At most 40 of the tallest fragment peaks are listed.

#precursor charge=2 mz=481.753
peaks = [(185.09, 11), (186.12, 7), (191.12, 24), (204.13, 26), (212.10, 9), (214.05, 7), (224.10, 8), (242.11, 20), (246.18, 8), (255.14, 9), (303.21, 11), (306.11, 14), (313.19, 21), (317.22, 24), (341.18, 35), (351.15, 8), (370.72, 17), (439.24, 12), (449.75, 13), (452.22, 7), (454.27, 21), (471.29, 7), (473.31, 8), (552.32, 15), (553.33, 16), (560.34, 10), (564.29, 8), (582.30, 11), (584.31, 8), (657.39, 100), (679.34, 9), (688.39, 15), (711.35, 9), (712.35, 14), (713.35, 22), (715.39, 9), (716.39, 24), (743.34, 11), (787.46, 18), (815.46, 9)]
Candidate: TGM[Oxidation]PSGVIGK (prob. 99%)
Mods: oxidation on M3 | Chemical formula: C40H71N11O14S | Intensity explained: 44% | Protein match: Sulfide-quinone reductase, putative (CT0117, Q8KG51) | Protein positions: 374-383 | Protein's organism: Chlorobaculum tepidum | Neutral mass: 961.491 Da
Peak assignments:
186.12 → y2-H2O
204.13 → y2
242.11 → b3-CH4SO
306.11 → b3
317.22 → y3
341.18 → int PSGV
449.75 → prec-CH4SO 2+
454.27 → int PSGVI
473.31 → y5
560.34 → y6
657.39 → y7

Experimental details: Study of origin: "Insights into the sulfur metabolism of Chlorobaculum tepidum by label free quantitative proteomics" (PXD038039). The sample analysed here came from Chlorobaculum tepidum TLS. Digestion: trypsin. Fragmentation by HCD.